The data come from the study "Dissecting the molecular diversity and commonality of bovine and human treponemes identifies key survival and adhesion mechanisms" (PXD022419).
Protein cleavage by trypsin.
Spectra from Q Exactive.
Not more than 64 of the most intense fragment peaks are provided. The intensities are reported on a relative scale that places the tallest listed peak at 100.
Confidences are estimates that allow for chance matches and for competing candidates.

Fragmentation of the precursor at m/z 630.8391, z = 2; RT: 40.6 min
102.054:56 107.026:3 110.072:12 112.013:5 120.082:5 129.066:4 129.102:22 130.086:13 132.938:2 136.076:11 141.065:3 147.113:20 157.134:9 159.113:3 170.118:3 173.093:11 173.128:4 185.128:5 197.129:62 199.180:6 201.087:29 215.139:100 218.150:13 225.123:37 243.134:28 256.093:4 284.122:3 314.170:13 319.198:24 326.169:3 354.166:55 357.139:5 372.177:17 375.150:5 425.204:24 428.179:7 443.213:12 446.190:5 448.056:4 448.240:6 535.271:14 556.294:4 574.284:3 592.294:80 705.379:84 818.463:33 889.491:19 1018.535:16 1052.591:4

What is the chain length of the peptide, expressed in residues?
12 residues.

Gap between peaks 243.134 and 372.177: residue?
They sit 129.043 apart, and that matches glutamate (E) (residue mass 129.043).

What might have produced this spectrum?
- ELEAIIGSETAK (high)

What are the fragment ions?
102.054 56 a1
107.026 3 ?
110.072 12 ?
112.013 5 ?
120.082 5 ?
129.066 4 ?
129.102 22 y1-H2O
130.086 13 y1-NH3
132.938 2 ?
136.076 11 ?
141.065 3 ?
147.113 20 y1
157.134 9 int(AI-CO)
159.113 3 ?
170.118 3 ?
173.093 11 int(TA)
173.128 4 ?
185.128 5 int(AI)
197.129 62 ?
199.180 6 ?
201.087 29 int(EA)
215.139 100 a2
218.150 13 y2
225.123 37 b2-H2O
243.134 28 b2
256.093 4 ?
284.122 3 ?
314.170 13 int(LEA)
319.198 24 y3
326.169 3 ?
354.166 55 b3-H2O
357.139 5 ?
372.177 17 b3
375.150 5 int(GSET)
425.204 24 b4-H2O
428.179 7 ?
443.213 12 b4
446.190 5 ?
448.056 4 ?
448.240 6 y4
535.271 14 y5
556.294 4 b5
574.284 3 y6-H2O
592.294 80 y6
705.379 84 y7
818.463 33 y8
889.491 19 y9
1018.535 16 y10
1052.591 4 ?